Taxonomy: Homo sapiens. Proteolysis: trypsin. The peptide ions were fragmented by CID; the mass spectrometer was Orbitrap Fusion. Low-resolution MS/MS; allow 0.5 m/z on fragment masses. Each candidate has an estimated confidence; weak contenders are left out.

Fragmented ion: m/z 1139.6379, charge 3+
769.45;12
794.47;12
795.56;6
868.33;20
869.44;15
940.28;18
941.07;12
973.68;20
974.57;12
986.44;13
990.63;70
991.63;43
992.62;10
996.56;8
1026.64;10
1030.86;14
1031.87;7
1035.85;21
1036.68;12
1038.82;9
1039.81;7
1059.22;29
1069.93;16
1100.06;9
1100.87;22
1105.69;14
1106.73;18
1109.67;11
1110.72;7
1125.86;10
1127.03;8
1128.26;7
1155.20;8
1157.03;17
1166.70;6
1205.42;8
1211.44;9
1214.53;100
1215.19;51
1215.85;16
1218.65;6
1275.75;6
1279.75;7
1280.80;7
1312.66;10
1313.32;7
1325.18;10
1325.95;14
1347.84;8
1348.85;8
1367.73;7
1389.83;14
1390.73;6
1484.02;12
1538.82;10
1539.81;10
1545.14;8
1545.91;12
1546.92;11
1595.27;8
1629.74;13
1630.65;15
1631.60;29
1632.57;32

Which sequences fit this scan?
1) (tmtpro)-FTTDVQLGISGDK(tmtpro)VEIDPVTNQK(tmtpro) (very strong)

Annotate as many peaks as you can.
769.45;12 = b4
794.47;12 = y4
795.56;6 = y4 iso1
868.33;20 = b5
869.44;15 = ?
940.28;18 = y11^2
941.07;12 = ?
973.68;20 = y6-17
974.57;12 = y6-17 iso1
986.44;13 = b13^2
990.63;70 = y6
991.63;43 = y6 iso1
992.62;10 = ?
996.56;8 = b6
1026.64;10 = ?
1030.86;14 = ?
1031.87;7 = ?
1035.85;21 = b14^2
1036.68;12 = ?
1038.82;9 = ?
1039.81;7 = ?
1059.22;29 = ?
1069.93;16 = y14^2
1100.06;9 = b15^2
1100.87;22 = ?
1105.69;14 = y7
1106.73;18 = ?
1109.67;11 = b7
1110.72;7 = b7 iso1
1125.86;10 = ?
1127.03;8 = ?
1128.26;7 = ?
1155.20;8 = ?
1157.03;17 = b16^2
1166.70;6 = b8
1205.42;8 = b17-18^2
1211.44;9 = y17^2
1214.53;100 = b17^2
1215.19;51 = ?
1215.85;16 = ?
1218.65;6 = y8
1275.75;6 = ?
1279.75;7 = b9
1280.80;7 = b9 iso1
1312.66;10 = b19^2
1313.32;7 = ?
1325.18;10 = y19^2
1325.95;14 = ?
1347.84;8 = y9
1348.85;8 = b10-18
1367.73;7 = ?
1389.83;14 = ?
1390.73;6 = ?
1484.02;12 = b22^2
1538.82;10 = b12
1539.81;10 = b12 iso1
1545.14;8 = ?
1545.91;12 = ?
1546.92;11 = ?
1595.27;8 = ?
1629.74;13 = ?
1630.65;15 = ?
1631.60;29 = ?
1632.57;32 = ?

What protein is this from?
Target of rapamycin complex 2 subunit MAPKAP1 (MAPKAP1, Q9BPZ7), residues 396 to 418.